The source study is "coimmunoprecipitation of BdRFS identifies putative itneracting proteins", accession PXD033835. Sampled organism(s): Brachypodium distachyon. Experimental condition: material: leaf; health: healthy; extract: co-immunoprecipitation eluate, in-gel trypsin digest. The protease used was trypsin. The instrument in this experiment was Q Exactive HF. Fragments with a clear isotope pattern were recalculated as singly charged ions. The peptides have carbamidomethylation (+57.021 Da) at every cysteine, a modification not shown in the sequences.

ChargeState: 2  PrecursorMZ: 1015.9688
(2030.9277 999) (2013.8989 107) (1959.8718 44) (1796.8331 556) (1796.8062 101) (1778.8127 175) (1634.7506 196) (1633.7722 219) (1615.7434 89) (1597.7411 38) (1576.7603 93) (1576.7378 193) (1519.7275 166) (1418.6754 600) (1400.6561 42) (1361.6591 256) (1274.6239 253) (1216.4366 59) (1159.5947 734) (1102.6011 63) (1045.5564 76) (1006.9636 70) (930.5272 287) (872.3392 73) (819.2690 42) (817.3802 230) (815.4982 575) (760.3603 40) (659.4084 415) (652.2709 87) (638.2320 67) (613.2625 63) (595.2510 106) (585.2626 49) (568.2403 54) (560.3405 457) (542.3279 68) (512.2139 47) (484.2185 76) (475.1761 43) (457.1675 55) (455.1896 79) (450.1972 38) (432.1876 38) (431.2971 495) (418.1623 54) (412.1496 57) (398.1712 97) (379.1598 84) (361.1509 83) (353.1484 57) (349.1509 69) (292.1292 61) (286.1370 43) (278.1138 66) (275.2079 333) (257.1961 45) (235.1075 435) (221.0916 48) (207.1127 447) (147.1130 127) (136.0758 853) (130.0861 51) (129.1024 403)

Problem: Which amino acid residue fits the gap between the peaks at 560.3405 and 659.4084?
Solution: The two peaks differ by 99.0679; this matches valine (V), residue mass 99.0684.

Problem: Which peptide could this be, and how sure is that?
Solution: AYYGGTGSDGGDDGVVEGVKK (confidence 0.99)

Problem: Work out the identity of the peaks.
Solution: 147.11 = y1; 275.21 = y2; 431.30 = y4; 560.34 = y5; 659.41 = y6; 815.50 = y8; 930.53 = y9; 1045.56 = y10; 1159.59 = y12; 1274.62 = y13; 1361.66 = y14; 1418.68 = y15; 1519.73 = y16; 760.36 = y16 2+; 1576.74 = y17; 1633.77 = y18; 817.38 = y18 2+; 1796.83 = y19; 235.11 = b2; 398.17 = b3; 455.19 = b4; 512.21 = b5; 613.26 = b6; 872.34 = b9; 1216.44 = b13; 129.10 = y1-H2O; 130.09 = y1-NH3; 257.20 = y2-H2O; 542.33 = y5-H2O; 1400.66 = y15-H2O; 1615.74 = y18-H2O; 1778.81 = y19-H2O; 595.25 = b6-H2O; 652.27 = b7-H2O; 207.11 = a2; 484.22 = a5; 585.26 = a6; 1006.96 = p-H2O 2+; 2030.93 = p; 221.09 = int YG; 278.11 = int YGG; 286.14 = int VEG; 379.16 = int YGGT; 136.08 = imm. Y

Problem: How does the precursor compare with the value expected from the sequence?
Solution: The mass error is +0.1 ppm, as the calculated m/z is 1015.9687.

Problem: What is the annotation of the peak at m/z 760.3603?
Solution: The annotation at m/z 760.3603 is y16 2+, which stands for the last 16 residues (TGSDGGDDGVVEGVKK), charge 2+.

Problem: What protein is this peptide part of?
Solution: Uncharacterized protein (LOC100827723, I1IQE0), residues 103 to 123.